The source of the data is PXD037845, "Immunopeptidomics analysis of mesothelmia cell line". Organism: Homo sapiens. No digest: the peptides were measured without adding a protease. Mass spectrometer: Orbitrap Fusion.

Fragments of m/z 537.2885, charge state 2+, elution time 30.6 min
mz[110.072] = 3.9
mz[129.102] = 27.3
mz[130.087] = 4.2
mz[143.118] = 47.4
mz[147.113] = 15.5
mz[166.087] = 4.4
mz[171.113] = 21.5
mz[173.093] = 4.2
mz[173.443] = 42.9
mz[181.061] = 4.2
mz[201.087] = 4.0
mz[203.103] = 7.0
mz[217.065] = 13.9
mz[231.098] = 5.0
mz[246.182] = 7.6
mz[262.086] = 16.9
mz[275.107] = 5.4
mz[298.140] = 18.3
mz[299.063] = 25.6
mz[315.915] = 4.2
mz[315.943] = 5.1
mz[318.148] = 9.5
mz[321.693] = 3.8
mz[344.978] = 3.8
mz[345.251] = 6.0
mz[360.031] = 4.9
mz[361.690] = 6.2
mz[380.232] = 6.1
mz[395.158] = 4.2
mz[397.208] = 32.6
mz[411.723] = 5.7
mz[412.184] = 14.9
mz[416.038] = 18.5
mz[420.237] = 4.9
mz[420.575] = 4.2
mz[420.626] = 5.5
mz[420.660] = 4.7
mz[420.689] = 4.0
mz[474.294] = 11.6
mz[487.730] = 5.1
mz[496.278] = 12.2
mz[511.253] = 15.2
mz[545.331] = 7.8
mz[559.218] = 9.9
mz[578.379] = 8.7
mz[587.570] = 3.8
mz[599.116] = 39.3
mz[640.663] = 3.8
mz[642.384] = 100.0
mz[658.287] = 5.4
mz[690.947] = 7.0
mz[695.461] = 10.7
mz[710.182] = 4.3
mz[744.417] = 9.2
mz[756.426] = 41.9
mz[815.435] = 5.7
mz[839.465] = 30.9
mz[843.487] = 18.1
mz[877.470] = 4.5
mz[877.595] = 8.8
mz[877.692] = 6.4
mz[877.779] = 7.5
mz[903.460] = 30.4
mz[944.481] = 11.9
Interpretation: AVM(+15.99)NPAEVVK 0.99
Mods: oxidation on M3
Elemental formula: C46H80N12O15S
Calculated mass: 1072.5587 Da
Matched intensity: 52%
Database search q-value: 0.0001
From protein: Mitoferrin-1 (SLC25A37, Q9NYZ2)
Protein positions: 159-168
Species: Homo sapiens
Neutral mass: 1072.562 Da
Fragment assignments: 642.384: y6, 143.118: a2, 756.426: y7, 397.208: internal PAEV, 839.465: y8-CH4SO, 903.460: y8, 129.102: y1-H2O, 171.113: b2, 298.140: internal PAE, 147.113: y1, 412.184: internal NPAE, 496.278: internal PAEVV, 474.294: y4, 318.148: b3, 545.331: y5, 246.182: y2, 345.251: y3, 130.087: y1-NH3, 321.693: y6^2